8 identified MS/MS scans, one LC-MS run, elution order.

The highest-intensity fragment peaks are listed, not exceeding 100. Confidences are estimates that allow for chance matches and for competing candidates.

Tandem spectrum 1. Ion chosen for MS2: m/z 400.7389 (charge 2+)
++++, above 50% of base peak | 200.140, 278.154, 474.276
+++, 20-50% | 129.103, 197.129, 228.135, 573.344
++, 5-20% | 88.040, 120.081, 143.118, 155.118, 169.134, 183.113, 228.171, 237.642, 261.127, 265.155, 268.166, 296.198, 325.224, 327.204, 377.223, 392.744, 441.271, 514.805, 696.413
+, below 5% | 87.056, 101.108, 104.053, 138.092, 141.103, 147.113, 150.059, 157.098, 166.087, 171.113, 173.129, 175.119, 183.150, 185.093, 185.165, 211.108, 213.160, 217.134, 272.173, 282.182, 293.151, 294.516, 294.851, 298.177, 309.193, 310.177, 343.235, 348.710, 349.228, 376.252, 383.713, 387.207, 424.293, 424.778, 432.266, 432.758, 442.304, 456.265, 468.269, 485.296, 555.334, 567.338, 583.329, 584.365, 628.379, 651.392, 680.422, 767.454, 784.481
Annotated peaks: y1 = 150.06; y2 = 278.15; y3 = 377.22; y4 = 474.28; y4^2 = 237.64; y5 = 573.34; b2 = 228.14; b3 = 327.20; y2-17 = 261.13; y4-18 = 456.27; b2-17 = 211.11; b3-18 = 309.19; b3-17 = 310.18; a1 = 87.06; a2 = 200.14; int. VP-28 = 169.13; int. LV-28 = 185.17; int. VP = 197.13; int. LV = 213.16; int. VK = 228.17; int. VPV = 296.20; int. PVK = 325.22; int. VPVK = 424.29; immonium K = 101.11; immonium M = 104.05
Best candidate: NLVPVKM
Match probability: 0.99
Chemical formula: C36H65N9O9S
Theoretical neutral mass: 799.4626 Da
Mass error: +0.8 ppm
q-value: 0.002
Organism: Homo sapiens

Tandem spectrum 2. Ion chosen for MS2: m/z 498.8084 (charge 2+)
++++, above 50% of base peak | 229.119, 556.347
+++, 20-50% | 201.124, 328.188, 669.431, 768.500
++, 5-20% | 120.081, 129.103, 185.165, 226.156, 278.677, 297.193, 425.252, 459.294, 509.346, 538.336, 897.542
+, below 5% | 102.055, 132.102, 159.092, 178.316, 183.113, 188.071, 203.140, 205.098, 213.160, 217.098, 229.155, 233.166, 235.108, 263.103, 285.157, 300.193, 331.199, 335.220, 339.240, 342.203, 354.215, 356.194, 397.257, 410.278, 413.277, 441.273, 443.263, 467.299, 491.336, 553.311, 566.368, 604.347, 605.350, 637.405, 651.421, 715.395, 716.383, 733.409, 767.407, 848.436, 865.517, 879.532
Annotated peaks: y1 = 132.10; y2 = 203.14; y4 = 331.20; y5 = 459.29; y6 = 556.35; y6^2 = 278.68; y7 = 669.43; y7^2 = 335.22; y8 = 768.50; y9 = 897.54; b2 = 229.12; b3 = 328.19; b4 = 441.27; b9 = 865.52; y9-18 = 879.53; a2 = 201.12; a3 = 300.19; a4 = 413.28; int. VL-28 = 185.17; int. VL = 213.16; int. PK = 226.16; int. PKA = 297.19; int. LPK = 339.24; int. EVL = 342.20; int. PKAG = 354.22; int. LPKA = 410.28; int. PKAGA = 425.25; immonium E = 102.06
Best candidate: VEVLPKAGAL
Match probability: 0.99
Chemical formula: C46H81N11O13
Theoretical neutral mass: 995.6015 Da
Mass error: +0.7 ppm
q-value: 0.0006
Organism: Homo sapiens

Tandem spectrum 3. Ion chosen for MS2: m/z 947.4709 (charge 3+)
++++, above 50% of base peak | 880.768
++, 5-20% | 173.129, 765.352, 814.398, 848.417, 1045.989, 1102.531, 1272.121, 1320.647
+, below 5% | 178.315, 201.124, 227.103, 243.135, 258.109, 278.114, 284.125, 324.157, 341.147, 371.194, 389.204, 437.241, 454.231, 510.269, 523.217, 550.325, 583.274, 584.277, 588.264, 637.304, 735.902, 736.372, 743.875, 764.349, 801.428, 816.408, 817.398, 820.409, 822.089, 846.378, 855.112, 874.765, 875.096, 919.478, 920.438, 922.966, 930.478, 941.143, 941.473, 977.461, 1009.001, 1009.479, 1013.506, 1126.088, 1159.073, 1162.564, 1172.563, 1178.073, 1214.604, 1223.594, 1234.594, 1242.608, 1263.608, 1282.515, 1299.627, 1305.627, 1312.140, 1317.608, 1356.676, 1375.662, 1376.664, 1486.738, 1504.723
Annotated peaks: y9 = 1009.48; y14^2 = 814.40; y16^2 = 920.44; y17^2 = 977.46; y18^2 = 1045.99; y19^2 = 1102.53; y20^2 = 1159.07; y21^2 = 1223.59; y22^2 = 1272.12; y22^3 = 848.42; y23^2 = 1320.65; y23^3 = 880.77; b2 = 201.12; y22-17^2 = 1263.61; y23-17^2 = 1312.14; a2 = 173.13; parent-18^3 = 941.47; int. PPE = 324.16; int. LPPE = 437.24; int. PPEII = 550.33
Best candidate: SLPPEIIHNPN[Deamidated]FTVRDNRDNTAGVY
Match probability: 0.85
Chemical formula: C124H190N36O41
Theoretical neutral mass: 2839.3889 Da
Mass error: +0.7 ppm
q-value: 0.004
Organism: Homo sapiens

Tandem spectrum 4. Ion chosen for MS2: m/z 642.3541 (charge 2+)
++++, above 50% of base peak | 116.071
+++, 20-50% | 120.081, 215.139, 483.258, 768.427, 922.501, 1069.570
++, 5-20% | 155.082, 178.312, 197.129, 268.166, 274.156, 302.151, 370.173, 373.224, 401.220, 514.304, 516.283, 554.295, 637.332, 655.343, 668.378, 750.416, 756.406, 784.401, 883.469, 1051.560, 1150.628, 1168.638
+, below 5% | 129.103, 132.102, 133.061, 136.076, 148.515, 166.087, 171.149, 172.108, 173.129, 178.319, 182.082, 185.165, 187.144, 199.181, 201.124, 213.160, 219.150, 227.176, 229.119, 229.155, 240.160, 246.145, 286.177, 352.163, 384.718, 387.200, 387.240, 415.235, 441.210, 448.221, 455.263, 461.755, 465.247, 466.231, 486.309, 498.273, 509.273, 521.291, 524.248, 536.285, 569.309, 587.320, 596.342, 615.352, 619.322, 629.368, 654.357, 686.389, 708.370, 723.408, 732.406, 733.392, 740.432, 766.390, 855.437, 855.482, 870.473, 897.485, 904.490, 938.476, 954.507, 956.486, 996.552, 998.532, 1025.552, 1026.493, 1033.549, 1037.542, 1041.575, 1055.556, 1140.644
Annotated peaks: y1 = 116.07; y5 = 516.28; y6 = 629.37; y10 = 998.53; b2 = 215.14; b3 = 286.18; b7 = 655.34; b8 = 768.43; b10 = 922.50; b11 = 1069.57; b12 = 1168.64; y4-18 = 401.22; y9-18 = 883.47; b2-18 = 197.13; b3-18 = 268.17; b6-18 = 509.27; b7-18 = 637.33; b8-18 = 750.42; b10-18 = 904.49; b11-18 = 1051.56; b12-18 = 1150.63; a2 = 187.14; a8 = 740.43; a11 = 1041.58; a12 = 1140.64; int. PG = 155.08; int. PGF = 302.15; int. PGSQ = 370.17; int. LPGF = 415.24; int. PGSQL = 483.26; immonium F = 120.08
Best candidate: LTAPGSQLPGFVP
Match probability: 0.99
Chemical formula: C60H94N14O17
Theoretical neutral mass: 1282.6921 Da
Mass error: +1.2 ppm
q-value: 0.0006
Organism: Homo sapiens

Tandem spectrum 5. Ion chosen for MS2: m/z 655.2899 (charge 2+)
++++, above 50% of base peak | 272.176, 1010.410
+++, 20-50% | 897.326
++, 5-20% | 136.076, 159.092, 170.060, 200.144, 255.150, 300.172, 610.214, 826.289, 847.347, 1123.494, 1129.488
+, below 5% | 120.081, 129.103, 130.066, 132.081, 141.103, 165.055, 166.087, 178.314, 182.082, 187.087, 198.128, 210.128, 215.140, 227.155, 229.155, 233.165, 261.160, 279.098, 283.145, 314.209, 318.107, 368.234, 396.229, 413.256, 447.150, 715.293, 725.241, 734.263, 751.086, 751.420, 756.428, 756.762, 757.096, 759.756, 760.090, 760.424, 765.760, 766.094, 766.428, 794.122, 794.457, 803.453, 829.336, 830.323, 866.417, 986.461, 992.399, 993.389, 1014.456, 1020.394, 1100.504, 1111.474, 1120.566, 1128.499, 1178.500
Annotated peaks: y1 = 182.08; y3 = 447.15; y4 = 610.21; y5 = 725.24; y6 = 826.29; y7 = 897.33; y8 = 1010.41; y9 = 1123.49; b2 = 300.17; b3 = 413.26; b8 = 1014.46; b9 = 1128.50; y2-17 = 279.10; y8-18 = 992.40; y8-17 = 993.39; b9-17 = 1111.47; a2 = 272.18; a8 = 986.46; a9 = 1100.50; immonium Y = 136.08; immonium W = 159.09
Best candidate: WILATDYENY, carrying a sodium ion in place of a proton (+21.982 Da) at an undetermined site
Match probability: 0.90
Organism: Homo sapiens

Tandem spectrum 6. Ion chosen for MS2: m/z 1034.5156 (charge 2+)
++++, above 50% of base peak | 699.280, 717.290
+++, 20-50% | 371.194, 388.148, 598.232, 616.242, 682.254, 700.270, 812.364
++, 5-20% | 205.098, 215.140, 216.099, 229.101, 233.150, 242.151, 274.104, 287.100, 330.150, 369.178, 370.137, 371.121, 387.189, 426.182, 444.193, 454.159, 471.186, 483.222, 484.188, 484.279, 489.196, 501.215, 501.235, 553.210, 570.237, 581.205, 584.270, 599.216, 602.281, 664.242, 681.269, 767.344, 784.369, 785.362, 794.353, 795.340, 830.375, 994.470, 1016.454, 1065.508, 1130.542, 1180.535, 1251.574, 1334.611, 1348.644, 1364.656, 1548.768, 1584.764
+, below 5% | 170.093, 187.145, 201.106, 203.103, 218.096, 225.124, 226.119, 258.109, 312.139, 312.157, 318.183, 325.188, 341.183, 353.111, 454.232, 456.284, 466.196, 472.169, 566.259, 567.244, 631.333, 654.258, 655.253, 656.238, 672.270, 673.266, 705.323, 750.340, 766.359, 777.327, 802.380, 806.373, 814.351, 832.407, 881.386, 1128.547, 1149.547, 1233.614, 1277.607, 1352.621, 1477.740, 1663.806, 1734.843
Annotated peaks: y2 = 233.15; y15 = 1584.76; b2 = 242.15; b3 = 371.19; b4 = 484.28; b11 = 1233.61; b12 = 1364.66; b13 = 1477.74; b14 = 1548.77; b15 = 1663.81; b15^2 = 832.41; b16 = 1734.84; y2-18 = 215.14; y15-17^2 = 784.37; b2-17 = 225.12; a4 = 456.28
Best candidate: LQELPGSEHIEMLAN[Deamidated]ATTL
Match probability: 0.90
Chemical formula: C89H146N22O32S
Theoretical neutral mass: 2067.0194 Da
Mass error: -1.3 ppm
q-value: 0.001
Organism: Homo sapiens

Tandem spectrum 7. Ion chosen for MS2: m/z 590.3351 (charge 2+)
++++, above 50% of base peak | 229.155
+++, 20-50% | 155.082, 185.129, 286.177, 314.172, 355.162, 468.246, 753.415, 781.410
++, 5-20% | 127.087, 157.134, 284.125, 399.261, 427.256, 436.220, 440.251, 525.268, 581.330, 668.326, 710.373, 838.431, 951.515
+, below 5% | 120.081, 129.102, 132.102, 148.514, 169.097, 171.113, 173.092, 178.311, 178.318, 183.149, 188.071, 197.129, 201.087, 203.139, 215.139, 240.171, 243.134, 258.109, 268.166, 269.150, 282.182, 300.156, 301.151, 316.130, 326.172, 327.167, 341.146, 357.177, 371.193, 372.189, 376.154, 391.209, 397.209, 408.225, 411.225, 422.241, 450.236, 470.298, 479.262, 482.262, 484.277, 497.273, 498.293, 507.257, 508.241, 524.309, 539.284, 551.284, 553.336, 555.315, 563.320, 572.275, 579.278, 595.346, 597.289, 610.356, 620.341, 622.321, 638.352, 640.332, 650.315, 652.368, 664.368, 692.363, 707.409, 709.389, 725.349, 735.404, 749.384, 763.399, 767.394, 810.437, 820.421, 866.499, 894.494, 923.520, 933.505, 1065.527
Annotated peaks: y1 = 132.10; y2 = 229.16; y3 = 286.18; y4 = 399.26; y5 = 470.30; y8 = 753.42; y9 = 866.50; b2 = 185.13; b3 = 314.17; b4 = 427.26; b5 = 524.31; b6 = 595.35; b7 = 710.37; b8 = 781.41; b9 = 894.49; b10 = 951.52; y3-18 = 268.17; y7-18 = 638.35; y8-18 = 735.40; b7-18 = 692.36; b8-18 = 763.40; b10-18 = 933.51; a2 = 157.13; a10 = 923.52; parent-18^2 = 581.33; int. GP-28 = 127.09; int. GP = 155.08; int. PA = 169.10; int. LG = 171.11; int. AE-28 = 173.09; int. AE = 201.09; int. EL-28 = 215.14; int. EL = 243.13; int. ADA = 258.11; int. LPA = 282.18; int. PAD = 284.13; int. DAL = 300.16; int. PADA = 355.16; int. DALG = 357.18; int. ADAL = 371.19; int. LPAD = 397.21; int. AELP = 411.23; int. PADAL = 468.25; int. PADALG = 525.27
Best candidate: LAELPADALGPL
Match probability: 0.99
Chemical formula: C54H90N12O17
Theoretical neutral mass: 1178.6547 Da
Mass error: +0.8 ppm
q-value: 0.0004
Organism: Homo sapiens

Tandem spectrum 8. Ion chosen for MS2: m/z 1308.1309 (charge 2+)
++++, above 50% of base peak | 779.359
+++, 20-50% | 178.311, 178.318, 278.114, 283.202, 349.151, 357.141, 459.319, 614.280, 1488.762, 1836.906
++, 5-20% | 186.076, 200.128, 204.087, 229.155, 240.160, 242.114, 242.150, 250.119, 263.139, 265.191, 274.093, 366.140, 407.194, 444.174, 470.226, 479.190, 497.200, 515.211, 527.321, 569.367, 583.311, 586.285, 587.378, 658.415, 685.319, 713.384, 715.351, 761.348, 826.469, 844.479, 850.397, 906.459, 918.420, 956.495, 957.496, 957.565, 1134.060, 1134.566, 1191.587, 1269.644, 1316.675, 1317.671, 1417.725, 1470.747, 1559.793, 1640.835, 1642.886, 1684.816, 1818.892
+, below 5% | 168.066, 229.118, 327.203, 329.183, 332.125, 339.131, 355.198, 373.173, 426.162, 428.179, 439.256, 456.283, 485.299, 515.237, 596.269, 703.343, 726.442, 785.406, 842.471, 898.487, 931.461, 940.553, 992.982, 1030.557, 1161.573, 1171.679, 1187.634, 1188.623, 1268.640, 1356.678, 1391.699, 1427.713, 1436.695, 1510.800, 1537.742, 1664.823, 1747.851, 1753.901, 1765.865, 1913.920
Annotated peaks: y8 = 779.36; y9 = 850.40; y15 = 1537.74; y16 = 1684.82; y22^2 = 1134.06; b2 = 278.11; b3 = 349.15; b7 = 703.34; b9 = 931.46; b15 = 1664.82; b16 = 1765.87; b17 = 1836.91; y8-18 = 761.35; b3-17 = 332.13; b16-18 = 1747.85; b17-18 = 1818.89; a2 = 250.12; int. PSG = 242.11; int. PSGI = 355.20; int. PGSD = 357.14; int. KEN[Deamidated] = 373.17; int. PGSDS = 444.17; int. PSGID = 470.23; int. PGSDSA = 515.21; int. PSGIDI = 583.31; y22^2+i = 1134.57
Best candidate: NYAPSGIDIFTKEN[Deamidated]LTAPGSDSAVF
Match probability: 0.85
Chemical formula: C117H175N27O41
Theoretical neutral mass: 2614.2439 Da
Mass error: +1.3 ppm
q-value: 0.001
Organism: Homo sapiens

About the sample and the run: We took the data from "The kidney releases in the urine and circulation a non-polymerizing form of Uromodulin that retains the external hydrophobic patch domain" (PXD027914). The sample is from Homo sapiens. Recorded for this sample: method: Orbitrap Fusion Lumos, chymotrypsin digest, EThcD. Protease: chymotrypsin. MS2 fragmentation method: HCD.